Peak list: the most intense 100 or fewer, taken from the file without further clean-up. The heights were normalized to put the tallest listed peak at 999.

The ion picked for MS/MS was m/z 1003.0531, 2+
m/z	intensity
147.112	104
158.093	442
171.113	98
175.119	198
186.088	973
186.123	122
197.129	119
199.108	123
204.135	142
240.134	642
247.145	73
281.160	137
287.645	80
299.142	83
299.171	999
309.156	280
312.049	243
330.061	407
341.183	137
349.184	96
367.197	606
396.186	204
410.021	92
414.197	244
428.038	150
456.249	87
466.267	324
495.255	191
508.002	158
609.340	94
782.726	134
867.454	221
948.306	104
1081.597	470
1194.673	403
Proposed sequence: NAIPTQSVLTITSNVVYGK
Reliability: 99%
Other candidates: n/a
Theoretical neutral mass: 2004.0892 Da | Explained intensity: 61% | Bond coverage: 9 of 18 | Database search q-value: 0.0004 | Order taken from the database: N1-A2, P4-V8, T10-I11, T12-V15
Peak assignments: 147.112 y1, 204.135 y2, 367.197 y3, 466.267 y4, 867.454 y8, 1081.597 y10, 1194.673 y11, 186.088 b2, 299.171 b3, 186.123 y2-18, 349.184 y3-18, 281.160 b3-18, 158.093 a2, 171.113 internal PT-28, 199.108 internal PT, 414.197 internal PTQS

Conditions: Digested with trypsin.